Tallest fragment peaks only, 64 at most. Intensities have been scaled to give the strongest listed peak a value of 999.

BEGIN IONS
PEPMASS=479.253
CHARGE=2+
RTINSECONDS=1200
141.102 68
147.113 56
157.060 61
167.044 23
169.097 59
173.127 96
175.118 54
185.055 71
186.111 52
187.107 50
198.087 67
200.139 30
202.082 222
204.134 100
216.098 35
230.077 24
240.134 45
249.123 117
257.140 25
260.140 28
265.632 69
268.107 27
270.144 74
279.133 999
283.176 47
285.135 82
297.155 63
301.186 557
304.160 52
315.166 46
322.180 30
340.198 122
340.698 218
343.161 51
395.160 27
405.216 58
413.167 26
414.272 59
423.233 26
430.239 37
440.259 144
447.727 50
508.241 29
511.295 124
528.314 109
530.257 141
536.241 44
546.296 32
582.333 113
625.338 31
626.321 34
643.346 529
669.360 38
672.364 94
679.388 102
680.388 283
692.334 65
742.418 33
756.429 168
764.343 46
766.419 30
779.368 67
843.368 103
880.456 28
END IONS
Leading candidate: SNLDNLPGK, probability 99%
Mods: none; Calculated monoisotopic mass: 956.4927 Da; Cleavages seen: 7 of 8; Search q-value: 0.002; Specificity: one end was not made by the enzyme; Order taken from the database: S1-N2
What each peak is:
m/z 147.113: y1
m/z 204.134: y2
m/z 301.186: y3
m/z 414.272: y4
m/z 528.314: y5
m/z 643.346: y6
m/z 322.180: y6²⁺
m/z 756.429: y7
m/z 202.082: b2
m/z 315.166: b3
m/z 187.107: y2-NH3
m/z 283.176: y3-H2O
m/z 511.295: y5-NH3
m/z 625.338: y6-H2O
m/z 626.321: y6-NH3
m/z 185.055: b2-NH3
m/z 297.155: b3-H2O
m/z 413.167: b4-NH3
m/z 343.161: internal NLD

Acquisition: Source organism: Arabidopsis thaliana. The sample: material: cell suspension culture; extract: GSrhino affinity purification, on-bead digest. Digestion of the proteins employed trypsin. Acquisition was done on Q Exactive.